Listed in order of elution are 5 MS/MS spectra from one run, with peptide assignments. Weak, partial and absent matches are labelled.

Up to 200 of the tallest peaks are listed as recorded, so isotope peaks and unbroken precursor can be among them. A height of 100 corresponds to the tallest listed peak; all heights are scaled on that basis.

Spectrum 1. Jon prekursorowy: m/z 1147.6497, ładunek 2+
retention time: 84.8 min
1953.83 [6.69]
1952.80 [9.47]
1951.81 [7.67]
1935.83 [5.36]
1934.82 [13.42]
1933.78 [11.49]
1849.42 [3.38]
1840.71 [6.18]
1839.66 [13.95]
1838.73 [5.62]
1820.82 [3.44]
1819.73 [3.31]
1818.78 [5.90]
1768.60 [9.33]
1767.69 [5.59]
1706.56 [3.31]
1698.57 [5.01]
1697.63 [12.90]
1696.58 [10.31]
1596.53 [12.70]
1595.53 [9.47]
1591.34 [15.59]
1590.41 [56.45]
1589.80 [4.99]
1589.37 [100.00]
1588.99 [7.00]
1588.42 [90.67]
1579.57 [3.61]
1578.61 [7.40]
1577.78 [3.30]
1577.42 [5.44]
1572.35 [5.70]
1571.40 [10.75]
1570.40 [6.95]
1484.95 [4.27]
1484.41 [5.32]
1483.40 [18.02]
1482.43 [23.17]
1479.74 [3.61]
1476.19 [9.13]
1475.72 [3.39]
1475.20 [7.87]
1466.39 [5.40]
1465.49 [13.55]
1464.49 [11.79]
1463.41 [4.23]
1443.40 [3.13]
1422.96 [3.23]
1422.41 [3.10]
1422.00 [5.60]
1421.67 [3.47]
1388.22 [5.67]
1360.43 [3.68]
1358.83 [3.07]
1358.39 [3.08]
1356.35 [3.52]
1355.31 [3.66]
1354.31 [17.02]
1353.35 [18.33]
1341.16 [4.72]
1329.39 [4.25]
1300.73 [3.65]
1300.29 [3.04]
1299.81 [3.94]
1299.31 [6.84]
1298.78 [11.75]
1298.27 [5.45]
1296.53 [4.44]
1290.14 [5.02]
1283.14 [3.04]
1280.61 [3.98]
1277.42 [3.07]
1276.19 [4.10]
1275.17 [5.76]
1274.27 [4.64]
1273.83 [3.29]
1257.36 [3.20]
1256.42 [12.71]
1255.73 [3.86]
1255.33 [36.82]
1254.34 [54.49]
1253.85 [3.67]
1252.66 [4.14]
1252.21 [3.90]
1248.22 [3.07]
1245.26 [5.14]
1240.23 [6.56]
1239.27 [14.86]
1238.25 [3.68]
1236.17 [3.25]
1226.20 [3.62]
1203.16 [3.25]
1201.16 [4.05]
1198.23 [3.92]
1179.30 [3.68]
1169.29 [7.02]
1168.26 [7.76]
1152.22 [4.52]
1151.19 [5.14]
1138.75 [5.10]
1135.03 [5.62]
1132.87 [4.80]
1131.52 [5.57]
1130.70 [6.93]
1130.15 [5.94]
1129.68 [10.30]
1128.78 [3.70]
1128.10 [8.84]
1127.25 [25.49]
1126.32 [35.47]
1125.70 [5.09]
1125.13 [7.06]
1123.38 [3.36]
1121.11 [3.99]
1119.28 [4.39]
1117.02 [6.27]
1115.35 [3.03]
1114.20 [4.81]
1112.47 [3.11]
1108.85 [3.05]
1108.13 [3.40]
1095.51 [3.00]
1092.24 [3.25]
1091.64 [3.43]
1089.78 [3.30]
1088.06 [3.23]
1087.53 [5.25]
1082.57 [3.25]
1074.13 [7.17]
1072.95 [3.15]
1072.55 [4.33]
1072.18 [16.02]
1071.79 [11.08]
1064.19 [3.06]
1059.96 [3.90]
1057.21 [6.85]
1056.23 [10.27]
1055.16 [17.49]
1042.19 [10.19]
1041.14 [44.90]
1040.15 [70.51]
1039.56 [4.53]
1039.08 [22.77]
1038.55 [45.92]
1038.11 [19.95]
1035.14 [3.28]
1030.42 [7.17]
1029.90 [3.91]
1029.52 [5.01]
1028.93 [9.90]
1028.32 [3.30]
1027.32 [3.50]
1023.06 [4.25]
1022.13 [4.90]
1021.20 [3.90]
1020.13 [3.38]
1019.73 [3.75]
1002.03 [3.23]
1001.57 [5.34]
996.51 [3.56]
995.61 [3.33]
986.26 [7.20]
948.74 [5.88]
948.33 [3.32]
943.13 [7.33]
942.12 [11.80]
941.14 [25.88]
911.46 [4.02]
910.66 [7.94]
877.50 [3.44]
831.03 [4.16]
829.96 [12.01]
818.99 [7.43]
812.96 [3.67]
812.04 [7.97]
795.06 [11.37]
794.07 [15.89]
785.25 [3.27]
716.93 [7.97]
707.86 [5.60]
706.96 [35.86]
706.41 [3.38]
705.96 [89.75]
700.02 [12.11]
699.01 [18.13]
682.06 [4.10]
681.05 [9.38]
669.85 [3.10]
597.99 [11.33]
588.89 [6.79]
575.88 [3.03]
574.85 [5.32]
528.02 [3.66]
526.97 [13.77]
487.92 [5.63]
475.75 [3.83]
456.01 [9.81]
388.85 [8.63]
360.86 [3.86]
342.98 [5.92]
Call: (tmt)-IIAATIENAQPILQ(deam)IDNAR (0.60); or (tmt)-IIAATIENAQPILQIDN(deam)AR (0.20)
Peak annotations under the best match:
y6	716.93
y7	829.96
y8	943.13
y9	1040.15
y10	1168.26
y11	1239.27
y12	1353.35
y13	1482.43
y14	1595.53
y15	1696.58
b1	342.98
b2	456.01
b3	526.97
b4	597.99
b7	941.14
b8	1055.16
b9	1126.32
b10	1254.34
b12	1464.49
b14	1706.56
b5-H2O	681.05
b6-H2O	794.07
b8-NH3	1038.11
a8	1027.32
b5 or y6-H2O	699.01
b3 isotope	528.02
b5-H2O isotope	682.06
y7 isotope	831.03
b7 isotope	942.12
y9 isotope	1041.14
b8 isotope	1056.23
b9 isotope	1127.25
y10 isotope	1169.29
y11 isotope	1240.23
b10 isotope	1255.33
y12 isotope	1354.31
y13 isotope	1483.40
y15 isotope	1697.63

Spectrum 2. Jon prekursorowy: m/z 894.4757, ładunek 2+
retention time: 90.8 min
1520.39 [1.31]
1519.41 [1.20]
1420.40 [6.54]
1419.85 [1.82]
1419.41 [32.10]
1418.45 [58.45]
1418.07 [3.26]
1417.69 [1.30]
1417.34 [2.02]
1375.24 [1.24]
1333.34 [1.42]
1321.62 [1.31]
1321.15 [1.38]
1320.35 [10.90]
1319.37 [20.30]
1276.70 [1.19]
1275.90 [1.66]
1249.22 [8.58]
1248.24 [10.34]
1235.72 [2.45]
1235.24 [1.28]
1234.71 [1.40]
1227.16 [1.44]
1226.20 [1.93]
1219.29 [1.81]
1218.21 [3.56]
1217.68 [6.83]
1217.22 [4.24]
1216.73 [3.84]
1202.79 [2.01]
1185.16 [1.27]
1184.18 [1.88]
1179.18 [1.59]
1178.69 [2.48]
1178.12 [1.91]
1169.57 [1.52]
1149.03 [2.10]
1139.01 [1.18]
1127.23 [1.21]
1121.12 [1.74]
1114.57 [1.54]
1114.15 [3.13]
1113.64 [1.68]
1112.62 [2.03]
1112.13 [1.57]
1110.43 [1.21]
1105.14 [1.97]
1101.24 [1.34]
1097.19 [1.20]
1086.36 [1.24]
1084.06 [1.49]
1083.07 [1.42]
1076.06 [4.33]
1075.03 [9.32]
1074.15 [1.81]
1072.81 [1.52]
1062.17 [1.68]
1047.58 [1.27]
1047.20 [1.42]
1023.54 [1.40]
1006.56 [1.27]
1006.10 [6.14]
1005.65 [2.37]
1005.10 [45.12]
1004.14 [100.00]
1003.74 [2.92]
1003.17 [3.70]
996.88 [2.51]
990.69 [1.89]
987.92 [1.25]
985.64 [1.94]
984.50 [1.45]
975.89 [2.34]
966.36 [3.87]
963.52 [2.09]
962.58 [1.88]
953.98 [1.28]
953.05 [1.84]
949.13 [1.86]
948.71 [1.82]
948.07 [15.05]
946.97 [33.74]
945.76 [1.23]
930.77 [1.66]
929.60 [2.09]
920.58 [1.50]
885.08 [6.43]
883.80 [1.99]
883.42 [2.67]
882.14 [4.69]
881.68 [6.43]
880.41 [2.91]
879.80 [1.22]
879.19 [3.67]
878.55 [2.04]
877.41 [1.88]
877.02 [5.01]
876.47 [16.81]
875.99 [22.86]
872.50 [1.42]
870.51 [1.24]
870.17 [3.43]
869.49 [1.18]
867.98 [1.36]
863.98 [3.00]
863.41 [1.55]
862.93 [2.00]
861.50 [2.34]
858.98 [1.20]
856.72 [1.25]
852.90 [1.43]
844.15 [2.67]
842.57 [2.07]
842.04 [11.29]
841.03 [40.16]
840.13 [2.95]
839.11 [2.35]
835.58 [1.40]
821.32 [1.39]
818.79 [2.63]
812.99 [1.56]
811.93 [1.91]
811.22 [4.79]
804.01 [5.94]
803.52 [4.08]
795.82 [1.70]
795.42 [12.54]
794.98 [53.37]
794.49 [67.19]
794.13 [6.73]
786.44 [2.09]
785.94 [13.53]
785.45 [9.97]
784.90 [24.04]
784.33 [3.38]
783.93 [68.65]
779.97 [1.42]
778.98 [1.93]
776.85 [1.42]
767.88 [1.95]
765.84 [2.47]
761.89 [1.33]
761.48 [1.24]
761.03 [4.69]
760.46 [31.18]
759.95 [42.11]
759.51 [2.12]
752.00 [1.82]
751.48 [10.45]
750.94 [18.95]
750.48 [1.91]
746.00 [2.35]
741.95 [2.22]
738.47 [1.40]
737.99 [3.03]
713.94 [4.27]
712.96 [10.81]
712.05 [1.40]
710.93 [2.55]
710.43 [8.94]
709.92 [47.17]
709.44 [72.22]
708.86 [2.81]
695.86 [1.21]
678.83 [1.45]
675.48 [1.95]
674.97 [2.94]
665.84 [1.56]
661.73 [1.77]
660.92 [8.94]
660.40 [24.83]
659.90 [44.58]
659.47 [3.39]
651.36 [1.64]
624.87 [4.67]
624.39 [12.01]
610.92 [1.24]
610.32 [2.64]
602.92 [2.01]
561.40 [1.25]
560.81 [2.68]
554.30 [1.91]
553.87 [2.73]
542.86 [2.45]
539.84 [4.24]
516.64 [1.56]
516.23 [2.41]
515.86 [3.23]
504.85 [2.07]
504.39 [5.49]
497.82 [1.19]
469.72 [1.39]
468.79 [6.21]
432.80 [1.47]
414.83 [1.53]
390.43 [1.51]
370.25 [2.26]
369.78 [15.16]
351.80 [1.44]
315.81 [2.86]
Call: (tmt)-ALEGLQYPFAVTSY (0.99)
Modifications: a TMT 6/10/11-plex tag on the N-terminus; Precursor mass error: +1.3 ppm; Explained intensity: 36%; Taxon: Homo sapiens; Order taken from the database: A1-E3, G4-L5, P8-F9, T12-Y14
Peak annotations:
y3	369.78
y4	468.79
y5	539.84
y7	783.93
y8	946.97
y9	1075.03
b3	542.86
b5	712.96
b6	841.03
b7	1004.14
b9	1248.24
b10	1319.37
b11	1418.45
y4 isotope	469.72
b5 isotope	713.94
b6 isotope	842.04
y8 isotope	948.07
b7 isotope	1005.10
y9 isotope	1076.06
b9 isotope	1249.22
b10 isotope	1320.35
b11 isotope	1419.41

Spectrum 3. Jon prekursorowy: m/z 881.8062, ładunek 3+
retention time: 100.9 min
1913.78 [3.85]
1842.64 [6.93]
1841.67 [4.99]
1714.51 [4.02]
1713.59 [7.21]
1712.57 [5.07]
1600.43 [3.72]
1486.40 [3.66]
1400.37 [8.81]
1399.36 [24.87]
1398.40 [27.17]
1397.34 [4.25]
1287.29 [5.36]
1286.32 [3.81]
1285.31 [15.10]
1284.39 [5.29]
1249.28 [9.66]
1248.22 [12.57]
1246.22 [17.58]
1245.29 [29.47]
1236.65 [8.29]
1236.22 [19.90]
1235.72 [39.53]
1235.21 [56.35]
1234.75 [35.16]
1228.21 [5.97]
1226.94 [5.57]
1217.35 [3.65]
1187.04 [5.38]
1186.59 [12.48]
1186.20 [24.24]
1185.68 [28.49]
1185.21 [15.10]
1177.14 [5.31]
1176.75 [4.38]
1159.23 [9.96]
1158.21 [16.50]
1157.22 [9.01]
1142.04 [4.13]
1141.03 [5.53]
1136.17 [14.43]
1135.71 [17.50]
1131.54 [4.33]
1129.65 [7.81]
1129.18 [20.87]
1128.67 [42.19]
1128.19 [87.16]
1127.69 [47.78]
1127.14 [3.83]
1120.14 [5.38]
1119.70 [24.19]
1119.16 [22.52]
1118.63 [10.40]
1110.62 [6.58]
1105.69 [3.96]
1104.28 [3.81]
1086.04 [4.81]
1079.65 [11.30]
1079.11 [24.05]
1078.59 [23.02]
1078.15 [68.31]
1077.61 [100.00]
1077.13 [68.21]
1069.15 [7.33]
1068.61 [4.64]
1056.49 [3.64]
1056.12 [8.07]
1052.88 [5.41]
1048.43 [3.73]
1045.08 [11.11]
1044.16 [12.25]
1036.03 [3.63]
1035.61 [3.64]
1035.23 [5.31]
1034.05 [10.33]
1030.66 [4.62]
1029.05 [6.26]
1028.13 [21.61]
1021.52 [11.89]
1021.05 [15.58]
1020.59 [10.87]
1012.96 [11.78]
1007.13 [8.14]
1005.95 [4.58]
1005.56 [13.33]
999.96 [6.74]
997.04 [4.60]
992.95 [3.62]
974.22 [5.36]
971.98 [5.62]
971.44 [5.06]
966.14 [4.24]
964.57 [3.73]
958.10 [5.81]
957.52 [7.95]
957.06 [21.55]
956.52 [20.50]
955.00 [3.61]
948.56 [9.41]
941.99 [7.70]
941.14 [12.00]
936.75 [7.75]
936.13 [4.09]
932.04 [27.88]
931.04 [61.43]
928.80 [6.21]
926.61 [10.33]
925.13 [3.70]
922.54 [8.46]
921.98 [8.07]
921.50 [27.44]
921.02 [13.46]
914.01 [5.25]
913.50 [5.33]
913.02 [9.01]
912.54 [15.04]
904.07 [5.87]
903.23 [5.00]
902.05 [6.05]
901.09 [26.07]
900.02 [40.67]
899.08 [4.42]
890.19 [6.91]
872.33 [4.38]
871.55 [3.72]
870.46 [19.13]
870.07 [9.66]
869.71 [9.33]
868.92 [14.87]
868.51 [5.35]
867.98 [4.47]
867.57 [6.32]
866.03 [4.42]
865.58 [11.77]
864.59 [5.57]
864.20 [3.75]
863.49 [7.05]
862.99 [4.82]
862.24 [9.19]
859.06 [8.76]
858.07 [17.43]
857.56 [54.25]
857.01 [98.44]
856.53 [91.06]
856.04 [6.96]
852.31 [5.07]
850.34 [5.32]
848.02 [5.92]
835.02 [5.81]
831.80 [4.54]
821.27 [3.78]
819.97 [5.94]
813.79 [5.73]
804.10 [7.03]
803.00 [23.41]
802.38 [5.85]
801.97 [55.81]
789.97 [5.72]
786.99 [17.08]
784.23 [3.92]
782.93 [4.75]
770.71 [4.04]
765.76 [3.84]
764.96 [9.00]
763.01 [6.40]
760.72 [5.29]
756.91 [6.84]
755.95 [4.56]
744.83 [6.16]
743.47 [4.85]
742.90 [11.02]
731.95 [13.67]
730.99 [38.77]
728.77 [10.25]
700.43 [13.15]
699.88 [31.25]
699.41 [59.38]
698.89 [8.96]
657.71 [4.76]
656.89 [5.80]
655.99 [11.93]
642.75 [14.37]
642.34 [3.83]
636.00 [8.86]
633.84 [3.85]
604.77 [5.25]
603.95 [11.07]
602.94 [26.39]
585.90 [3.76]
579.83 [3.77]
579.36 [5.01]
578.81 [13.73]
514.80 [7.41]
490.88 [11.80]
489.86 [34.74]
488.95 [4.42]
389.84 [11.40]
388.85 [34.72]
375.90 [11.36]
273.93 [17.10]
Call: (tmt)-GQLQMIQEQISNLEAQITDVR (0.90)
Modifications: a TMT 6/10/11-plex tag on the N-terminus; Precursor mass error: +2.5 ppm; Explained intensity: 36%; Taxon: Homo sapiens; Order taken from the database: G1-Q4, I6-Q7
Peak annotations:
y2	273.93
y3	388.85
y4	489.86
y5	602.94
y6	730.99
y7	801.97
y8	931.04
y9	1044.16
y10	1158.21
y11	1245.29
y13	1486.40
y16^2	928.80
b4	655.99
b5	786.99
b7	1028.13
b8	1157.22
b9	1285.31
b10	1398.40
b10^2	699.41
b13	1712.57
b13^2	857.01
b14	1841.67
b16^2	1020.59
b17^2	1077.61
b18^2	1128.19
b19^2	1185.21
b20^2	1235.21
y3 isotope	389.84
y4 isotope	490.88
y5 isotope	603.95
b4 isotope	656.89
y6 isotope	731.95
y8 isotope	932.04
b7 isotope	1029.05
y10 isotope	1159.23
y11 isotope	1246.22
b9 isotope	1286.32
b10 isotope	1399.36
b14 isotope	1842.64

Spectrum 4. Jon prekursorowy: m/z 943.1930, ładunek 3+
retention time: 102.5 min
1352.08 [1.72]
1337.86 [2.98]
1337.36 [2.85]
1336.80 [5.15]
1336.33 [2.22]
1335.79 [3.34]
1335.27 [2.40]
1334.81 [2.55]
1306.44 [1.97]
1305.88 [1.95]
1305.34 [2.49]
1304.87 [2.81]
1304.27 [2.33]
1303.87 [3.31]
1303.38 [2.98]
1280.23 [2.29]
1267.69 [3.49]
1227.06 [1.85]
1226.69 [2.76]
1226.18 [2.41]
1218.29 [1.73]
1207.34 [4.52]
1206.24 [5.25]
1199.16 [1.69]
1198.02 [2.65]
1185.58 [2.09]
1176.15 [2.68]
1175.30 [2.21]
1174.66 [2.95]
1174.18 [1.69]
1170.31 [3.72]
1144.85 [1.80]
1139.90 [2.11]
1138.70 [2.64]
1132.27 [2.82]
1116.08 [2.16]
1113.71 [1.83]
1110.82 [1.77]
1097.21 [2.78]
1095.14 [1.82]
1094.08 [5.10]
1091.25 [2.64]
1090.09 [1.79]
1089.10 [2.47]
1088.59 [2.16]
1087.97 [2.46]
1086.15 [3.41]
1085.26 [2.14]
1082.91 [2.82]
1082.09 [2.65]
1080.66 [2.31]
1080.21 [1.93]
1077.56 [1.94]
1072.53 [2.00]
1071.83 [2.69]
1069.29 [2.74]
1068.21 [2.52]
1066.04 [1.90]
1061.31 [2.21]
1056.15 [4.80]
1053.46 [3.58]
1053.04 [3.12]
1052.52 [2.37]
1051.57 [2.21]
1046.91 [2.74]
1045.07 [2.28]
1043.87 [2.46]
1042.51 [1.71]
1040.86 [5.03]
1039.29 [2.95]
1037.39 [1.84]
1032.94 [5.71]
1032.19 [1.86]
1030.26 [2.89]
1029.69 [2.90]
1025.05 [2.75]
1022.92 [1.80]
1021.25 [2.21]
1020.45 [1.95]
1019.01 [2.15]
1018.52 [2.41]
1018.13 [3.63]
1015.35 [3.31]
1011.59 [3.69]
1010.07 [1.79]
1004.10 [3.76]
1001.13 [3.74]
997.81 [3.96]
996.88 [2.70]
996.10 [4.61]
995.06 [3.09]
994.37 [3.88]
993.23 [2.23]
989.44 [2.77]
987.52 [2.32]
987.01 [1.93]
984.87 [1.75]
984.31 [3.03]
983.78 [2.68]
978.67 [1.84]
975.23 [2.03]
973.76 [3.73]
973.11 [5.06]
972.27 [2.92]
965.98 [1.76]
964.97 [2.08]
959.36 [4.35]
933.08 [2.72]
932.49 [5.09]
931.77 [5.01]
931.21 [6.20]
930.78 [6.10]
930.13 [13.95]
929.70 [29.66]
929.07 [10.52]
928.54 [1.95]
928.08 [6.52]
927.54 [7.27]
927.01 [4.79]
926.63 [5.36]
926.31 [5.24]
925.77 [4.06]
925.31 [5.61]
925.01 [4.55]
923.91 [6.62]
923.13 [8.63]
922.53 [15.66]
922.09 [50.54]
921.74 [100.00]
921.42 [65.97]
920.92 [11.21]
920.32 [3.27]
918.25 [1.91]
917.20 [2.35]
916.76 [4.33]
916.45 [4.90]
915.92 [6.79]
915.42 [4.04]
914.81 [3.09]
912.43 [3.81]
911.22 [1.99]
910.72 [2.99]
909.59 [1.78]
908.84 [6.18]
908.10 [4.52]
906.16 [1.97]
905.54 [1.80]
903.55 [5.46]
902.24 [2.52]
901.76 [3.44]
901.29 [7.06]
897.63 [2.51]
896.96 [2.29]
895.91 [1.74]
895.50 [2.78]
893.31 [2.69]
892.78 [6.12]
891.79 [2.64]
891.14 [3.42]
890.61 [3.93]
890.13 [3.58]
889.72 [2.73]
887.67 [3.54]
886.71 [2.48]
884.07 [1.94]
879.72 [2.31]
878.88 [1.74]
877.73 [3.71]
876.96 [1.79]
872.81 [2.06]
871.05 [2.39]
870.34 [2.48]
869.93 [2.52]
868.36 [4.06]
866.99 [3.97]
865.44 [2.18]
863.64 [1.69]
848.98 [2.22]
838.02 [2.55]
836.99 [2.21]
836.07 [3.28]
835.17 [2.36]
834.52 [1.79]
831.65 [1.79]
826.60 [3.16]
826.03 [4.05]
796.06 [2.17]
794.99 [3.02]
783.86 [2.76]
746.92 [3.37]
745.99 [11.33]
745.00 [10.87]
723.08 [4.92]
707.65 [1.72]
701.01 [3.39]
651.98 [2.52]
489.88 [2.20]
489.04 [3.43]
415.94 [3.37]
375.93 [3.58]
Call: not identified

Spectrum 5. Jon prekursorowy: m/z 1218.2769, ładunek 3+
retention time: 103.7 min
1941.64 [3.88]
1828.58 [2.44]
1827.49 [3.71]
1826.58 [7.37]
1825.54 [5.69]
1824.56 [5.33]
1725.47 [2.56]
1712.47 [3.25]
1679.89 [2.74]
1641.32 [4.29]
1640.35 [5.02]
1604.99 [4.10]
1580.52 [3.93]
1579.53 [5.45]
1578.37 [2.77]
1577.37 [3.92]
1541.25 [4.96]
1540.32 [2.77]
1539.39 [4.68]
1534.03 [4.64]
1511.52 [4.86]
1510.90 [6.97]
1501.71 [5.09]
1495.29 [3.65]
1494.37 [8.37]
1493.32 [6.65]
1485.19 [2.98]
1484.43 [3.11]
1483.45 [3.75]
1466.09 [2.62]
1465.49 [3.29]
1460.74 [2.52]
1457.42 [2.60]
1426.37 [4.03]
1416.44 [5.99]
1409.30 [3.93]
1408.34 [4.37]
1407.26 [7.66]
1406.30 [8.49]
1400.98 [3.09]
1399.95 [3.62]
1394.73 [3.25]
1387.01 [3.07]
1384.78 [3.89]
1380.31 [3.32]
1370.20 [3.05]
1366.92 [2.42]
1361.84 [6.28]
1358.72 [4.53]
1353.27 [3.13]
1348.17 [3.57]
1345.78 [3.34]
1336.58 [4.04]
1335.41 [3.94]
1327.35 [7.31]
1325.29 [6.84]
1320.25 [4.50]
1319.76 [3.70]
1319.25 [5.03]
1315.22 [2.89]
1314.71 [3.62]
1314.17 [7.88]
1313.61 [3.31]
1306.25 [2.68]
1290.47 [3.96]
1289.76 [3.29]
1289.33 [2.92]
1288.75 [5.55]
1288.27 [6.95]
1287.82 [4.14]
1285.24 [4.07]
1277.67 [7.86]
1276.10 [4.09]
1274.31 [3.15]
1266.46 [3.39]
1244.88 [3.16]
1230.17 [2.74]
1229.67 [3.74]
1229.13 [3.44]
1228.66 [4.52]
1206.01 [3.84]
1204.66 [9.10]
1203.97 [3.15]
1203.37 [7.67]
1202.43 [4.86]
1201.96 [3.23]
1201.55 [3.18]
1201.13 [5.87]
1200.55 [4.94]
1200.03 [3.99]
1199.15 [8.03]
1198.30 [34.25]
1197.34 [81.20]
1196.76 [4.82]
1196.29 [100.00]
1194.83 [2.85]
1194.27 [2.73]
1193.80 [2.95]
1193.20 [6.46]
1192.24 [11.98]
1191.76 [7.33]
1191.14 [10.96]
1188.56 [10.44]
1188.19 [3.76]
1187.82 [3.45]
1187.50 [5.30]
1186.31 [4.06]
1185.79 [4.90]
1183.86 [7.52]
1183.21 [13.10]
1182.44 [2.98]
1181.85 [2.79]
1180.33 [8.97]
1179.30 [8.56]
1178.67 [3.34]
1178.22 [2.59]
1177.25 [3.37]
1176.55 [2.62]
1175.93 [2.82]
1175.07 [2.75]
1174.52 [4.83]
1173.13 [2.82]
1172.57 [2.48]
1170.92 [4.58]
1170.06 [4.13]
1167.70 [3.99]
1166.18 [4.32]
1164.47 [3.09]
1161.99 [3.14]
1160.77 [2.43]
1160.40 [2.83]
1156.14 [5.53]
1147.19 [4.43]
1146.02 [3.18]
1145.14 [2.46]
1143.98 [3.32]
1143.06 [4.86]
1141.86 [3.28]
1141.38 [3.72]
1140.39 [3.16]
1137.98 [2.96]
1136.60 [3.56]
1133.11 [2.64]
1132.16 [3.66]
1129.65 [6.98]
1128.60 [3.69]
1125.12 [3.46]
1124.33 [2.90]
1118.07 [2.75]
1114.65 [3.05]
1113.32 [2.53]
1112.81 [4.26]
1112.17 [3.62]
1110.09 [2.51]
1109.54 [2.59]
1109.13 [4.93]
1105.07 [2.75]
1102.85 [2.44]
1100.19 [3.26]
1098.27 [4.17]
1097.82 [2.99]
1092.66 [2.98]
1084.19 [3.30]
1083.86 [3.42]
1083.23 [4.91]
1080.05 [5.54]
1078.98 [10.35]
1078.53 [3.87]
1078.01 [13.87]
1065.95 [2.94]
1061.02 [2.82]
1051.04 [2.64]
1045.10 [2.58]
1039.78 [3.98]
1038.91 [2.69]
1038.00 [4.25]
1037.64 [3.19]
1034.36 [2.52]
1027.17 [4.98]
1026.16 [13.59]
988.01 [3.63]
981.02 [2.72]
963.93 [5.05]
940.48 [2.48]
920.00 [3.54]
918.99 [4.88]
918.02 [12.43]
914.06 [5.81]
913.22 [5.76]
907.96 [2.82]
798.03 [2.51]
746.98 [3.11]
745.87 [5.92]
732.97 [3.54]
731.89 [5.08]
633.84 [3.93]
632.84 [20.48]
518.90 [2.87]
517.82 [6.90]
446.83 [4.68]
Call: (tmt)-ILVQDDLGLPN(deam)GLTFDAFSSQLC(cam)WVDAGTNR (0.90)
Modifications: a TMT 6/10/11-plex tag on the N-terminus, deamidation on N11 and carbamidomethylation on C23; Precursor mass error: +0.2 ppm; Explained intensity: 25%; Taxon: Homo sapiens; Order taken from the database: I1-D5, N11-G12, L13-D16, G28-R31
Peak annotations:
y4	446.83
y5	517.82
y6	632.84
y7	731.89
y8	918.02
y9	1078.01
y10	1191.14
y11	1319.25
y12	1406.30
y13	1493.32
y14	1640.35
y21^2	1180.33
b5	798.03
b6	913.22
b7	1026.16
b8	1083.23
b9	1196.29
b12	1465.49
b16	1941.64
b9-NH3	1179.30
y5 isotope	518.90
y6 isotope	633.84
y8 isotope	918.99
b7 isotope	1027.17
y12 isotope	1407.26
y14 isotope	1641.32

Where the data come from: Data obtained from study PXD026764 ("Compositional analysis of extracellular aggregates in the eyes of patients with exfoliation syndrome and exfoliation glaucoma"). Biological source: Homo sapiens. Enzyme: trypsin. The fragmentation method was CID, and the measurements were made on Orbitrap Fusion. Fragment masses are of low resolution, good to about 0.5 m/z.